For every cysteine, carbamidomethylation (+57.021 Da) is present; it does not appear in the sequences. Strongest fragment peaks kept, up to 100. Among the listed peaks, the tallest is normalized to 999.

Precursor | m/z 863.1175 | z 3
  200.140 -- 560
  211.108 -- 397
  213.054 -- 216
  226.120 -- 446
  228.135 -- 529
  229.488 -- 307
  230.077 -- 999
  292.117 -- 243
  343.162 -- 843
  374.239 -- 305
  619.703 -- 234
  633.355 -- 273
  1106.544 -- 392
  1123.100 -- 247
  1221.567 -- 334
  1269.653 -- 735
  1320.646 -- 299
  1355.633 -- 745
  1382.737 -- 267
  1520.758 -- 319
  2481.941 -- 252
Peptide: NLDPQISSLVSLVDNMDITQEKK
Estimated probability: 0.90
Chemical formula: C110H187N29O40S | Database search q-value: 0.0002 | Precursor neutral mass: 2586.331 Da | Order not fixed by the main ion series: N1-L2, P4-V10, S11-L12, N15-I18, T19-K23
Identified fragments: {"int DN": 230.077, "b3": 343.162, "a2": 200.140, "b2": 228.135, "int PQ": 226.120, "b2-NH3": 211.108, "y9": 1106.544, "y10": 1221.567, "y13": 1520.758, "y11": 1320.646, "y5": 633.355, "y20^2+": 1123.100}

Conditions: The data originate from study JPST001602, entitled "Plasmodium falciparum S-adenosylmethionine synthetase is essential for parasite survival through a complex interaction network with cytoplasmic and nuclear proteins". Recorded for this sample: organism: Plasmodium falciparum; strain: NF54; extract: streptavidin pull-down of biotinylated proteins; method: nanoLC-MS/MS Orbitrap Exploris 480 DDA positive mode. Proteolysis: trypsin. Fragmentation technique: HCD.